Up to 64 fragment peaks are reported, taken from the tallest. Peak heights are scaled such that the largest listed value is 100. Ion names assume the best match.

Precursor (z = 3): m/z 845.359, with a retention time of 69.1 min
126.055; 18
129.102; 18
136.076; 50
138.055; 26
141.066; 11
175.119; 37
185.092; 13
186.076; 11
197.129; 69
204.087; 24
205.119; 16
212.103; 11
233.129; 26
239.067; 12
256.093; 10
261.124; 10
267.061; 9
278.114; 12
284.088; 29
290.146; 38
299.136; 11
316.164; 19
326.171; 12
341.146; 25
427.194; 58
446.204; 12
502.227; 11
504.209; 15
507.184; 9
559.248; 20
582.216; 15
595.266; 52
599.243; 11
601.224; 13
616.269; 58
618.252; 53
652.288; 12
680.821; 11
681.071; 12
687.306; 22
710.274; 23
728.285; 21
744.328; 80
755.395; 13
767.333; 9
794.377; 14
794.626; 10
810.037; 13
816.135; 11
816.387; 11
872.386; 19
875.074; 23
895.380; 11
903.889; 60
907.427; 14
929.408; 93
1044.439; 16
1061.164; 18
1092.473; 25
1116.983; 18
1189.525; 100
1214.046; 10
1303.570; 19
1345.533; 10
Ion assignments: 175.12 [y1+ +R] | 290.15 [y2+ +D] | 502.23 [y4+ +PD] | 559.25 [y5+ +G] | 616.27 [y6+ +G] | 687.31 [y7+ +A] | 744.33 [y8+ +G] | 872.39 [y9+ +Q] | 929.41 [y10+ +G] | 1092.47 [y11+ +Y] | 1189.53 [y12+ +P] | 595.27 [y12++] | 1303.57 [y13+ +N] | 652.29 [y13++] | 903.89 [y18++] | 1116.98 [y23++] | 728.29 [b7+] | 1345.53 [b13+] | 599.24 [y6-NH3+] | 895.38 [y18-NH3++] | 284.09 [b2-H2O+] | 582.22 [b6-H2O+] | 710.27 [b7-H2O+] | 185.09 [PS internal] | 212.10 [NP internal] | 233.13 [PY-CO internal] | 261.12 [PY internal] | 278.11 [YN internal] | 299.14 [PSGG internal] | 341.15 [PGGE internal] | 427.19 [PSGGQ internal] | 446.20 [PYGQ internal] | 504.21 [EYNP internal] | 618.25 [PGGEYN internal] | 136.08 [imm. Y]
Plausible peptides:
* [+57.0215]-EDPSGGQPGGEYNPYGQGAGGPDDR, 0.35
* ED[+57.0215]PSGGQPGGEYNPYGQGAGGPDDR, 0.20
* E[+57.0215]DPSGGQPGGEYNPYGQGAGGPDDR, 0.15
* anything else, 0.30

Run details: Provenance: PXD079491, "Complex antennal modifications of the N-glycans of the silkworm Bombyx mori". Taxon: Bombyx mori. The peptides come from proteins digested with trypsin. Instrument: Q Exactive HF; fragmentation: HCD.